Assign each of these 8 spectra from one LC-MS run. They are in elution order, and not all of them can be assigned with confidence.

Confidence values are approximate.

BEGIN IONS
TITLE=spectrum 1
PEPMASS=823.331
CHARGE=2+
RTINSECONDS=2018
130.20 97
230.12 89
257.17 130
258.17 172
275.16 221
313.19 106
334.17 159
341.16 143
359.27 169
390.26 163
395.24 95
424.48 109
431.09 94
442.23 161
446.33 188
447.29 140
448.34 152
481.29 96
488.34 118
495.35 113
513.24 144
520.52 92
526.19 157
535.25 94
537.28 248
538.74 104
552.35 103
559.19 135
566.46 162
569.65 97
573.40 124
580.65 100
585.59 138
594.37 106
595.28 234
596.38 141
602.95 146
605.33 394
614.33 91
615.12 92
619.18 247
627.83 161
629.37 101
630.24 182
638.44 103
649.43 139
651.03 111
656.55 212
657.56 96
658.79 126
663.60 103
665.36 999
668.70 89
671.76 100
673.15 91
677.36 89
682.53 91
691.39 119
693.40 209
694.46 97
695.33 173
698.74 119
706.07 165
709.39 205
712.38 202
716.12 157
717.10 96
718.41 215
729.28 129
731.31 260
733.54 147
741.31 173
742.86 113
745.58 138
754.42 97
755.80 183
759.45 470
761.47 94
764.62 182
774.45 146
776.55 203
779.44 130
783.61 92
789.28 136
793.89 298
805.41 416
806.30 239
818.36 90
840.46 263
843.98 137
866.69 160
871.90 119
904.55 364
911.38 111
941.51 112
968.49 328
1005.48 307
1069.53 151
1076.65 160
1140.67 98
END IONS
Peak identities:
* 275.16 = y2
* 390.26 = y3
* 709.39 = y6
* 840.46 = y7
* 911.38 = y8
* 968.49 = y9
* 1069.53 = y10
* 1140.67 = y11
* 230.12 = b3
* 359.27 = b4
* 257.17 = y2-H2O
* 258.17 = y2-NH3
* 691.39 = y6-H2O
* 341.16 = b4-H2O
* 559.19 = b6-H2O
* 535.25 = y4-H2O or y10++
Putative peptide: GDGEM[+15.9949]ATGAMGVM[+31.9898]DQK (likely, 65%); alternatively GDGEM[+15.9949]ATGAM[+31.9898]GVMDQK (long shot, 20%); alternatively none of these (long shot, 15%)

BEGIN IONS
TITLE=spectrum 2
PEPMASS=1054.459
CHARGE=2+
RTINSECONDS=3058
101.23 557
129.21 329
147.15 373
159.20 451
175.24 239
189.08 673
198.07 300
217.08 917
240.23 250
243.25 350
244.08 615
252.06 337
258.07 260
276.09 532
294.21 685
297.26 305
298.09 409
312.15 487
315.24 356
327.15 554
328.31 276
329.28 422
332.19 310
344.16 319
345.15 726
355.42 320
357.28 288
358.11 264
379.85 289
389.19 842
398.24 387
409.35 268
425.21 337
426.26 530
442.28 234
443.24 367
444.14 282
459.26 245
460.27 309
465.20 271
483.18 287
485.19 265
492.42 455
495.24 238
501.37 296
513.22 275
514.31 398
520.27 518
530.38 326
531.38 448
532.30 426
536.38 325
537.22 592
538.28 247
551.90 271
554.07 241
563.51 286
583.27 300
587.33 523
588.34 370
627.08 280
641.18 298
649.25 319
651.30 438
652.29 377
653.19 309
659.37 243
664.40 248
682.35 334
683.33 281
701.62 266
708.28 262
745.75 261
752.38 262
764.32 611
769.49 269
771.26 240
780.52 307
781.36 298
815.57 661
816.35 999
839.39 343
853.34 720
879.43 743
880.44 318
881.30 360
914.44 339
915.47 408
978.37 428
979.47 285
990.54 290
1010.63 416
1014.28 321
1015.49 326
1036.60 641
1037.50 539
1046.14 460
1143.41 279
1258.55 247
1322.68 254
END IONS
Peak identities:
* 147.15 = y1
* 294.21 = y2
* 537.22 = y4
* 651.30 = y5
* 764.32 = y6
* 879.43 = y7
* 978.37 = y8
* 217.08 = b2
* 345.15 = b3
* 460.27 = b4
* 659.37 = b6
* 327.15 = b3-H2O
* 442.28 = b4-H2O
* 513.22 = b5-H2O
* 641.18 = b6-H2O
* 189.08 = a2
* 538.28 = y4 M+1
* 880.44 = y7 M+1
* 979.47 = y8 M+1
Putative peptide: SEQN[+0.9840]AQGADEVVDLNNEM[+15.9949]K (likely, 70%); alternatively SEQNAQ[+0.9840]GADEVVDLNNEM[+15.9949]K (long shot, 20%)

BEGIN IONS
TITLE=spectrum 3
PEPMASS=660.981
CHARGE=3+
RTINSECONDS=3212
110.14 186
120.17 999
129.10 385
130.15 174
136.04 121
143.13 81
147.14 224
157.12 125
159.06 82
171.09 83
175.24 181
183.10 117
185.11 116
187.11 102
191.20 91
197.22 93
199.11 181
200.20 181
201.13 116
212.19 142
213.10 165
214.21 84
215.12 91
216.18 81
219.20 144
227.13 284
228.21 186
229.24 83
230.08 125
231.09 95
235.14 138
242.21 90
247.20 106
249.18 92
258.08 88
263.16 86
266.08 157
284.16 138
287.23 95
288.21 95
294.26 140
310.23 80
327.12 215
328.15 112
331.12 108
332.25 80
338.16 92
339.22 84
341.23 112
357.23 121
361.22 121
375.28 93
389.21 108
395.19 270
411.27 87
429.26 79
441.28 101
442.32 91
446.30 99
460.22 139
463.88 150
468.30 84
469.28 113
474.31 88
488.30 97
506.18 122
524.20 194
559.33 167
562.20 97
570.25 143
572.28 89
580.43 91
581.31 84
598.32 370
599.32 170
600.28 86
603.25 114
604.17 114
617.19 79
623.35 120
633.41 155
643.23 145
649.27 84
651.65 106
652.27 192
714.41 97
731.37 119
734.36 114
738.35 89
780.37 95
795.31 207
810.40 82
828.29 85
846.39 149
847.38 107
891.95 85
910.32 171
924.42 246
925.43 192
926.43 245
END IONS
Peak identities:
* 147.14 = y1
* 395.19 = y3
* 524.20 = y4
* 623.35 = y5
* 738.35 = y6
* 795.31 = y7
* 910.32 = y8
* 242.21 = b2
* 469.28 = b4
* 598.32 = b5
* 924.42 = b8
* 129.10 = y1-H2O
* 506.18 = y4-H2O
* 338.16 = b3-H2O
* 120.17 = imm. F
* 599.32 = b5 M+1
Putative peptide: KLNIEPNDFN[+0.9840]GDVETM[+15.9949]K (very likely, 90%); alternatively KLNIEPN[+0.9840]DFNGDVETM[+15.9949]K (long shot, 10%)
Intensity explained: 28%; Bonds covered: 11 of 16

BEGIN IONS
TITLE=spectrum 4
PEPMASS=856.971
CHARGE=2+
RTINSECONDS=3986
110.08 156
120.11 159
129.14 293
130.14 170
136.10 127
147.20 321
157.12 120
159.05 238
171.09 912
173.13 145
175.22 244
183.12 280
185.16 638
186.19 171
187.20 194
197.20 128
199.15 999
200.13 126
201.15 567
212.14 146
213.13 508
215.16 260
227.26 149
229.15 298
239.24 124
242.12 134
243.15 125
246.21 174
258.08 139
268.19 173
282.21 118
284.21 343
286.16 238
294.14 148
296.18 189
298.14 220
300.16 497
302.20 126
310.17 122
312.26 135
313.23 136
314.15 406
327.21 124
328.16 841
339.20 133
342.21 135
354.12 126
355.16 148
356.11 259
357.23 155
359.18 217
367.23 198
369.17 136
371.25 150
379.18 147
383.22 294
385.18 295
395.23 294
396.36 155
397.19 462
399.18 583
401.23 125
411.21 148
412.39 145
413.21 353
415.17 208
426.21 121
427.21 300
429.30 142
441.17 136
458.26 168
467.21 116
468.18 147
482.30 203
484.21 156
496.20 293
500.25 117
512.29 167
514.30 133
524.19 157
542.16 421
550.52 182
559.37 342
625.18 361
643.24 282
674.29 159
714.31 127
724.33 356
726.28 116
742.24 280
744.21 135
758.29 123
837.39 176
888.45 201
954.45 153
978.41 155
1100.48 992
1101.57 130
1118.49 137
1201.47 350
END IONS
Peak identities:
* 147.20 = y1
* 246.21 = y2
* 359.18 = y3
* 458.26 = y4
* 559.37 = y5
* 674.29 = y6
* 888.45 = y8
* 1100.48 = y10
* 1201.47 = y11
* 199.15 = b2
* 328.16 = b3
* 399.18 = b4
* 512.29 = b5
* 229.15 = y2-NH3
* 342.21 = y3-NH3
* 310.17 = b3-H2O
* 171.09 = a2
* 300.16 = a3
* 371.25 = a4
* 484.21 = a5
* 1101.57 = y10 M+1
Putative peptide: VVEALTPDE[+14.0157]ADTVLVK (likely, 80%); alternatively none of these (long shot, 20%)

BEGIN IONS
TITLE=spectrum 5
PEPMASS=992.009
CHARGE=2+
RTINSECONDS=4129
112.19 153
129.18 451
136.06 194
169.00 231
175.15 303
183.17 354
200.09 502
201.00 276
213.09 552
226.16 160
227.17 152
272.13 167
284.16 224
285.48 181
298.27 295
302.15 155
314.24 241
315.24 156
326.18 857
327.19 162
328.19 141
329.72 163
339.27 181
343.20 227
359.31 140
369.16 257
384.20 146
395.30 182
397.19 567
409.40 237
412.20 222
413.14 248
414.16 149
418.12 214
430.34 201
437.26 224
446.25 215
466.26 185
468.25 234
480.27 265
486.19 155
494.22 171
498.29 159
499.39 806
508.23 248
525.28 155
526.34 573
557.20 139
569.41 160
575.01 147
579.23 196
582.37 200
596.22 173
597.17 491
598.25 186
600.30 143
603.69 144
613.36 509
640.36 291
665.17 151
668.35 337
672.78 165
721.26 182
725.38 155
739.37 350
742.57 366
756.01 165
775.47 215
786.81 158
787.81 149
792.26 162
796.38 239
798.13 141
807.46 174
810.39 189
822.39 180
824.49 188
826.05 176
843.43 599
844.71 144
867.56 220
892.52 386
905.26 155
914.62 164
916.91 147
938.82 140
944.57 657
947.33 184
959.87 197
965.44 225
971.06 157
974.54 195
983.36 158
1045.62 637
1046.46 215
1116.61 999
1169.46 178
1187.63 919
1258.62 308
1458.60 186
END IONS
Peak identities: none
Putative peptide: no peptide assigned

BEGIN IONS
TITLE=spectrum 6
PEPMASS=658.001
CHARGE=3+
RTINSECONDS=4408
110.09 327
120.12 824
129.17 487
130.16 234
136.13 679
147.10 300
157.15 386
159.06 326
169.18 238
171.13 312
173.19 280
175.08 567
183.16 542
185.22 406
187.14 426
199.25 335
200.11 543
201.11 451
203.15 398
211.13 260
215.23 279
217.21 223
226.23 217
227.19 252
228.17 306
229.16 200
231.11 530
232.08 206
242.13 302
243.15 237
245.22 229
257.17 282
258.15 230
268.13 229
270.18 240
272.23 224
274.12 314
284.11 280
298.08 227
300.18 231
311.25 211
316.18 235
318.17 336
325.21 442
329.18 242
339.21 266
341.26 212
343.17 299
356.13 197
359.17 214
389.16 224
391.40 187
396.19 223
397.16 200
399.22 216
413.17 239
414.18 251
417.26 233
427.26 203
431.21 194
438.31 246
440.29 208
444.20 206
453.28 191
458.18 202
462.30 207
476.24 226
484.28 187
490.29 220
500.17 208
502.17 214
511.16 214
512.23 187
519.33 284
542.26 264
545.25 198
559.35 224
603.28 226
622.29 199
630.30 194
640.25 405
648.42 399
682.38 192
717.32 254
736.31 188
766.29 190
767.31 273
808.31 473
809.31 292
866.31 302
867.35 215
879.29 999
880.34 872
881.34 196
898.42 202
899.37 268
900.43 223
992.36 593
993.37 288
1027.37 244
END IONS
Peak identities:
* 175.08 = y1
* 274.12 = y2
* 203.15 = y3++
* 519.33 = y4
* 648.42 = y5
* 808.31 = y6
* 879.29 = y7
* 440.29 = y7++
* 992.36 = y8
* 200.11 = b2
* 356.13 = b4
* 542.26 = b6
* 866.31 = b9
* 490.29 = b10++
* 157.15 = y1-H2O
* 502.17 = y4-NH3
* 630.30 = y5-H2O
* 622.29 = b7-NH3
* 257.17 = b3 or y2-NH3
* 809.31 = y6 M+1
* 867.35 = b9 M+1
* 993.37 = y8 M+1
Putative peptide: AQGVDAPLNIIAC[+57.0215]ENMVR via the M+1 peak (near certain, 99%)
Intensity explained: 26%; Bonds covered: 12 of 17; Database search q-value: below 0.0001

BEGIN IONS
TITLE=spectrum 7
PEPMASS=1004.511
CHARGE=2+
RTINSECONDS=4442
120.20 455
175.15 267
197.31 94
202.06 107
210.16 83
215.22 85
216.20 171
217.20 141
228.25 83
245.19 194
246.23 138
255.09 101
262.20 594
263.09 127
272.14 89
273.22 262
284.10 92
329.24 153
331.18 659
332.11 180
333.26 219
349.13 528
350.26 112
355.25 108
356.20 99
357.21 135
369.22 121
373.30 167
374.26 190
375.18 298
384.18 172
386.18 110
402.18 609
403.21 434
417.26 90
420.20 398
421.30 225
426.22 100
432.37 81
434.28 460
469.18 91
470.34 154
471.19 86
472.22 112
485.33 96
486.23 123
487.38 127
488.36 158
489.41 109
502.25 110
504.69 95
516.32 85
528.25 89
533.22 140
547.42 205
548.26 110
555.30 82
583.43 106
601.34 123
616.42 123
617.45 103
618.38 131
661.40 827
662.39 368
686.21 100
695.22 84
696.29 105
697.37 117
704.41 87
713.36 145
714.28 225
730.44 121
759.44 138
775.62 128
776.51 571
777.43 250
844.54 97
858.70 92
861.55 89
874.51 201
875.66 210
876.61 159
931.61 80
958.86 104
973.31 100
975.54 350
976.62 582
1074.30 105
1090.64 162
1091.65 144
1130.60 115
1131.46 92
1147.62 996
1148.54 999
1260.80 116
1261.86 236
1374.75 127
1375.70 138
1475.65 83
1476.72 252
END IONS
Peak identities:
* 175.15 = y1
* 246.23 = y2
* 333.26 = y3
* 434.28 = y4
* 547.42 = y5
* 776.51 = y7
* 976.62 = y9
* 1090.64 = y10
* 1147.62 = y11
* 1260.80 = y12
* 1374.75 = y13
* 1475.65 = y14
* 262.20 = b2
* 349.13 = b3
* 420.20 = b4
* 533.22 = b5
* 861.55 = b8
* 417.26 = y4-NH3
* 759.44 = y7-NH3
* 1130.60 = y11-NH3
* 245.19 = b2-NH3
* 331.18 = b3-H2O
* 402.18 = b4-H2O
* 516.32 = b5-NH3
* 616.42 = b6-H2O
* 730.44 = b7-H2O
* 844.54 = b8-NH3
* 350.26 = b3 M+1
* 777.43 = y7 M+1
* 1131.46 = y11-NH3 M+1
Putative peptide: FNSAITNLGNTVNN[+0.9840]LTSAR (toss-up, 45%); alternatively FNSAITNLGNTVN[+0.9840]NLTSAR (long shot, 35%); alternatively FNSAITNLGN[+0.9840]TVNNLTSAR (long shot, 20%)

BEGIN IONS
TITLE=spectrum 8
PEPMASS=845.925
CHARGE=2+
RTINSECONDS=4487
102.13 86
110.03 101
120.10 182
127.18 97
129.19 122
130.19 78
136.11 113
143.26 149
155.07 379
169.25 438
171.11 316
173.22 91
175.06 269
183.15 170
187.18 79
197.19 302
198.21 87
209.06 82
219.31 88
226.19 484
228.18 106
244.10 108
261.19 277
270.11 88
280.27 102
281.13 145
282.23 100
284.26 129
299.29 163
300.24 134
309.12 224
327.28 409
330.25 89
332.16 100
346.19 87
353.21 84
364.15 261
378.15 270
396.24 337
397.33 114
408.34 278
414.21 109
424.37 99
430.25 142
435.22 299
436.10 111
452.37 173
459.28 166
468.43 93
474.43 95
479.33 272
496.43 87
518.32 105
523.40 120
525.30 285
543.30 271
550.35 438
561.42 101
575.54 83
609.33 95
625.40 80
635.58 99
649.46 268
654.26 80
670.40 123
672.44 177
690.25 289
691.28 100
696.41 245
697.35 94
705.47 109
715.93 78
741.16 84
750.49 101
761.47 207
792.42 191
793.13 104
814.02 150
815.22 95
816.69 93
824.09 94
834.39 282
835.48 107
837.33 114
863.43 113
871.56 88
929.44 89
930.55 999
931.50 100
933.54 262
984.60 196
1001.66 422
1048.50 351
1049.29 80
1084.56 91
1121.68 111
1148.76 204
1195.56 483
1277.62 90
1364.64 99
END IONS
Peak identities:
* 261.19 = y3
* 408.34 = y4
* 479.33 = y5
* 550.35 = y6
* 649.46 = y7
* 930.55 = y10
* 1001.66 = y11
* 1148.76 = y12
* 1277.62 = y13
* 1364.64 = y14
* 155.07 = b2
* 226.19 = b3
* 327.28 = b4
* 414.21 = b5
* 543.30 = b6
* 690.25 = b7
* 761.47 = b8
* 929.44 = b10
* 715.93 = b15++
* 129.19 = y1-H2O
* 187.18 = y2-NH3
* 984.60 = y11-NH3
* 396.24 = b5-H2O
* 525.30 = b6-H2O
* 127.18 = a2
* 299.29 = a4
* 120.10 = imm. F
* 397.33 = b5-H2O M+1
* 691.28 = b7 M+1
* 931.50 = y10 M+1
Putative peptide: [+26.0157]-AGATSEM[+15.9949]APALVAAFGGK (very likely, 90%)
Intensity explained: 42%; Bonds covered: 13 of 17; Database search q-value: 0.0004

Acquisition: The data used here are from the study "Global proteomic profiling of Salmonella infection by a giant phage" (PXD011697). Sample species: Salmonella phage SPN3US. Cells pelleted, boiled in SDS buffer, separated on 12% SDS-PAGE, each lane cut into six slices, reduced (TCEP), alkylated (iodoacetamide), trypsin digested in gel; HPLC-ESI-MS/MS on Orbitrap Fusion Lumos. The sample: material: cells; medium: M9CA medium with glucose. Peptides were generated by digestion with trypsin. The spectra were recorded on Orbitrap Fusion Lumos. Fragment masses are of low resolution, good to about 0.5 m/z.